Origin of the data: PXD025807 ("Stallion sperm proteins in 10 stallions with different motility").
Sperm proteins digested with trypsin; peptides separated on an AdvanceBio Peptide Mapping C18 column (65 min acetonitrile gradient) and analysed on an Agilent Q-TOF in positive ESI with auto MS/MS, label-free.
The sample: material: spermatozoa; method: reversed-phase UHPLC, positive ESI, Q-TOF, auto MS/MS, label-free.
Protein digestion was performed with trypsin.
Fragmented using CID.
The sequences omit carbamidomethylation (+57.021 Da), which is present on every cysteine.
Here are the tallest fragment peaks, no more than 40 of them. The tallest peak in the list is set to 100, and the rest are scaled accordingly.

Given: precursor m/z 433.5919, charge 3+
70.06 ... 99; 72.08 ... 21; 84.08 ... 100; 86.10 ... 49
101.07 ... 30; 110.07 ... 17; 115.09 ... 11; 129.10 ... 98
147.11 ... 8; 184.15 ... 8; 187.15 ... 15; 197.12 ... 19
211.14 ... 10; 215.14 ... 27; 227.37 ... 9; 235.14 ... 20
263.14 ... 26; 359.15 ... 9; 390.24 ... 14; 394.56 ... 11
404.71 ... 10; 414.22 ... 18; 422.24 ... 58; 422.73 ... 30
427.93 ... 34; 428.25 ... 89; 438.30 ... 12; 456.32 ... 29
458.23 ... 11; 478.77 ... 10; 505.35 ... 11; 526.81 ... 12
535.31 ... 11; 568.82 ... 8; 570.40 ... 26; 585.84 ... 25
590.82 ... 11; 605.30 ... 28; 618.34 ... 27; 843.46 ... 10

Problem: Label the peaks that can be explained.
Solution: 70.06 -> immonium P | 84.08 -> immonium K-NH3 | 86.10 -> immonium L/I | 101.07 -> immonium Q | 129.10 -> y1-H2O+ | 147.11 -> y1+ | 390.24 -> y3+ | 422.24 -> y7++ | 438.30 -> b4-H2O+ | 456.32 -> b4+ | 478.77 -> y8++ | 526.81 -> y9-NH3++ | 535.31 -> y9++ | 585.84 -> y10++ | 618.34 -> y5+ | 843.46 -> y7+

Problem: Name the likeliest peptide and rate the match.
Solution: KTLLPQLDKDK - 0.99

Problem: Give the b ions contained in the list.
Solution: b4.

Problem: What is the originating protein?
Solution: IQ domain-containing protein N (A0A9L0S995), residues 45 to 55 (shared; other genes: 4).

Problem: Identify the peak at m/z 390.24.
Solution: For m/z 390.24, the assignment is y3+: the last 3 residues (KDK), charge 1+.

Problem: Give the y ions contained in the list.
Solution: y1, y3, y5, y7, y8, y9 and y10.